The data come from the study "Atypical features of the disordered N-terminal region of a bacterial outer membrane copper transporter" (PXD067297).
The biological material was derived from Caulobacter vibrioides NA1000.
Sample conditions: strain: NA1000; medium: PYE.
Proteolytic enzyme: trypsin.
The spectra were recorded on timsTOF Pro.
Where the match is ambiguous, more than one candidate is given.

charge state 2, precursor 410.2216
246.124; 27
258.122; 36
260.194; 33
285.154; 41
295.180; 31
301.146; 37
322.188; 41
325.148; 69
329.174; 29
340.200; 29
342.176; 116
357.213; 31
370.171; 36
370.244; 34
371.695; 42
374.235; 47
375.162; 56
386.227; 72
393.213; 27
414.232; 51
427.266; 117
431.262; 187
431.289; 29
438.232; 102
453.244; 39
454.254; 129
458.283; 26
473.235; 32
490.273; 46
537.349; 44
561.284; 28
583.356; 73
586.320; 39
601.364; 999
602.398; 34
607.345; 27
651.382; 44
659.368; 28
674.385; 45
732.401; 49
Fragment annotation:
260.194 y2 +IK
374.235 y3 +N
431.262 y4 +G
601.364 y6 +GL
732.401 y7 +M
357.213 y3-17
414.232 y4-17
285.154 int(LGN)
342.176 int(GLGN)
Plausible peptides:
1. SMGLGNIK (very strong)
PTMs: none
Monoisotopic mass: 818.4320 Da